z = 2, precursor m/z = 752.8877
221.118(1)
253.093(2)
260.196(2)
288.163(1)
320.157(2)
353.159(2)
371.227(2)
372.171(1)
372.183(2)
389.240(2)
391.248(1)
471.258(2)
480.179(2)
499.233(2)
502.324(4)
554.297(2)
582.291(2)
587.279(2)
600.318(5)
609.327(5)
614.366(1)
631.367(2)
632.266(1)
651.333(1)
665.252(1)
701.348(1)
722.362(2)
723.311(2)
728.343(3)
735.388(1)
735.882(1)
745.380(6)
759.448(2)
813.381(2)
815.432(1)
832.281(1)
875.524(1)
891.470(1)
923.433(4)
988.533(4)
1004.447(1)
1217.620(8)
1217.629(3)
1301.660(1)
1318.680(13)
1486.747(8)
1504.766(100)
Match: WTTQDNKEIELK
Confidence in the match: 0.99
Other contenders: none in contention
Mods: none; Formula: C66H105N17O23; Calculated mass: 1503.7569 Da; Mass error: +2.6 ppm; Cleavages seen: 9 of 11; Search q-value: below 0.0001; Organism: Flavobacterium johnsoniae; Order not shown by the fragments: T3-Q4, L11-K12
Fragment assignments:
1504.766  parent
1318.680  y11
609.327  y10²⁺
600.318  y10-H2O²⁺
988.533  y8
502.324  y4
1217.629  y10
389.240  y3
499.233  b4-H2O
631.367  y5
371.227  y3-H2O
759.448  y6
260.196  y2
632.266  b5
651.333  y11-NH3²⁺
1301.660  y11-NH3

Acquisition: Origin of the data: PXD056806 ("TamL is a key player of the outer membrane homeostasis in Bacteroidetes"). The sample is from Flavobacterium johnsoniae. enzyme=trypsin. Data acquired on timsTOF Pro.